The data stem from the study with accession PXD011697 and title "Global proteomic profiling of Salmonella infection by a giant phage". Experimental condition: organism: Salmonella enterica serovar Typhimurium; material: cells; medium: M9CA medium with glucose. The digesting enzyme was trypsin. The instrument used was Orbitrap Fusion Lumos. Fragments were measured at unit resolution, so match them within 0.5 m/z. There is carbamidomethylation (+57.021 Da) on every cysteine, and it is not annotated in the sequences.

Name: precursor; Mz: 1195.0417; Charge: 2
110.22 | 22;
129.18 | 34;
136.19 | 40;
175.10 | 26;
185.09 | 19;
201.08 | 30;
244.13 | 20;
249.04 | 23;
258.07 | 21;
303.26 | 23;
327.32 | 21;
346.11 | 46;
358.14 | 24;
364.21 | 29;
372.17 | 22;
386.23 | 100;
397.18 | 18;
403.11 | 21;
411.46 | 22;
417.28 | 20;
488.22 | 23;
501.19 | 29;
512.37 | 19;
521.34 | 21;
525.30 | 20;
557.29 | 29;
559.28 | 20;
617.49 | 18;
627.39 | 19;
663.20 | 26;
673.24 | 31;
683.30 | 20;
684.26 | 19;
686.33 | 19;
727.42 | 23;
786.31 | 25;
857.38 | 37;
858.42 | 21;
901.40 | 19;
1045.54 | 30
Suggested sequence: LSYIGFTNFDWGSDLGDDPNR [very likely, 90%]
PTMs: none | Chemical formula: C107H149N27O36 | Monoisotopic mass: 2388.0659 Da | Precursor error: +1.3 ppm | Bond coverage: 9 of 20 | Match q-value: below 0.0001 | Observed mass: 2388.069 Da
Annotated peaks: 136.19 immonium Y, 175.10 y1, 201.08 b2, 346.11 b3-H2O, 364.21 b3, 386.23 y3, 501.19 y4, 673.24 y6, 786.31 y7, 901.40 y8, 1045.54 y10